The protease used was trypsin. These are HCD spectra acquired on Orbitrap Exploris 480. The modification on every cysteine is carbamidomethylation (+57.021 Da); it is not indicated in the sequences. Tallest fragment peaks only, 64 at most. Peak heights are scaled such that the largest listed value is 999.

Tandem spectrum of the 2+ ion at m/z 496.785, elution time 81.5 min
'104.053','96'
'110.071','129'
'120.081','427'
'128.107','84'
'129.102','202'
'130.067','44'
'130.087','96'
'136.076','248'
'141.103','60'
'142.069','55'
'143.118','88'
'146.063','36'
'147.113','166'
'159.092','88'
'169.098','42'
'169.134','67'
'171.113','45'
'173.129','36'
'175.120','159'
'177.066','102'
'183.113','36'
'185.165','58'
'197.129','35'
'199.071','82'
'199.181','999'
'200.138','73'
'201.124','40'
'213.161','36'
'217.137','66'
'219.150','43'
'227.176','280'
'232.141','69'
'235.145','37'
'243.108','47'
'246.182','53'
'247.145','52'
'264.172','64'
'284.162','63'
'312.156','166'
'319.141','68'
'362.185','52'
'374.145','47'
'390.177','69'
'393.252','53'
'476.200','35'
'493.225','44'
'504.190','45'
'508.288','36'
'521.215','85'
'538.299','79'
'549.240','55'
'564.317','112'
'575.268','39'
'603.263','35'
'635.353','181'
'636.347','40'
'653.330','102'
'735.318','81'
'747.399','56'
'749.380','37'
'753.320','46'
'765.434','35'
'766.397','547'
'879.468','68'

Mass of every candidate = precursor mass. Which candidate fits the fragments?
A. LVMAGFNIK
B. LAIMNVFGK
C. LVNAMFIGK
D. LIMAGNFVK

Candidate D: LIMAGNFVK.

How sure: 99%
Matched peaks: 199.181 a2 | 766.397 y7 | 120.081 F immonium | 227.176 b2 | 129.102 y1-H2O | 635.353 y6 | 147.113 y1 | 564.317 y5 | 104.053 M immonium | 130.087 y1-NH3 | 390.177 int(AGNF) | 879.468 y8 | 319.141 int(GNF) | 747.399 b7 | 246.182 y2 | 393.252 y3 | 247.145 int(FV) | 243.108 int(AGN) | 219.150 int(FV-CO)